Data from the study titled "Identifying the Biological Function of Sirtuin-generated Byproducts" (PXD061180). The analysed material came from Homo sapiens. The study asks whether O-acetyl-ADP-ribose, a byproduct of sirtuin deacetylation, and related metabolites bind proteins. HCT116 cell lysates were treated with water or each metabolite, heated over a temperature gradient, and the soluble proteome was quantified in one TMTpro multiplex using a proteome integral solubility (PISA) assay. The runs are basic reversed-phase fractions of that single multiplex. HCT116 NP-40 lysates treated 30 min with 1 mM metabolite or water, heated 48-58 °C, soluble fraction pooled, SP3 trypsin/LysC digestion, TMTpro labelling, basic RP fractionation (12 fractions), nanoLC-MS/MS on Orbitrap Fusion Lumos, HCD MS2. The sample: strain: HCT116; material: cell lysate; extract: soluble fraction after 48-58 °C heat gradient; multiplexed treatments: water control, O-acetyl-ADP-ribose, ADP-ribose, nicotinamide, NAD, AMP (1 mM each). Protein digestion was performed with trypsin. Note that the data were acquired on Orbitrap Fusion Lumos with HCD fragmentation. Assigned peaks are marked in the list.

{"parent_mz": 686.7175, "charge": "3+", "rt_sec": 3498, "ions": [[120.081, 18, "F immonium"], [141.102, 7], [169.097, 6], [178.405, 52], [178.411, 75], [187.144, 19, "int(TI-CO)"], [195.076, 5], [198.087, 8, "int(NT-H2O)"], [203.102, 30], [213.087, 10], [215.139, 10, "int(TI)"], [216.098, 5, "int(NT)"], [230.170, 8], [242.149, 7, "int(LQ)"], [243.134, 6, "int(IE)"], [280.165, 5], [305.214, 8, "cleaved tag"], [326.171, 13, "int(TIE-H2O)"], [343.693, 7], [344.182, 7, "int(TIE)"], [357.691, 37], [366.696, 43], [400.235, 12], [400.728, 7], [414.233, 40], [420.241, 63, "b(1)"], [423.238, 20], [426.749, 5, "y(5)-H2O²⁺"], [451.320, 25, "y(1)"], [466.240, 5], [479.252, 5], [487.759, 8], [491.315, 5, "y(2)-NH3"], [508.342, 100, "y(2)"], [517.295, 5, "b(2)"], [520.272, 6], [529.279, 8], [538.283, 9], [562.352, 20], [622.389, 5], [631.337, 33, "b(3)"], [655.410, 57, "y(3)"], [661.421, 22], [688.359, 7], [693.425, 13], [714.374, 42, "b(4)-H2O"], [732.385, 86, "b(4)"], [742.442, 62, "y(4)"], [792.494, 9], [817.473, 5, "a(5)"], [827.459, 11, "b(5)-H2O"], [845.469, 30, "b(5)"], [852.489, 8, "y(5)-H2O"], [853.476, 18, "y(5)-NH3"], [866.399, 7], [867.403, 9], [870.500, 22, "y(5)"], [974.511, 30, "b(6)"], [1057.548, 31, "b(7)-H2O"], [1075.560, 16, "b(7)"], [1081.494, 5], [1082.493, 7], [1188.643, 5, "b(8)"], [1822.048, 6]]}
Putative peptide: [TMTpro]-DPNTIETLQSFGK[TMTpro] - confident, 99%
PTMs: a TMTpro tag on the N-terminus and a TMTpro tag on K13; Monoisotopic mass: 2057.1290 Da; Intensity explained: 60%; Cleavages seen: 12 of 12; Protein: Presequence protease, mitochondrial (PITRM1, Q5JRX3); Position in protein: 925-937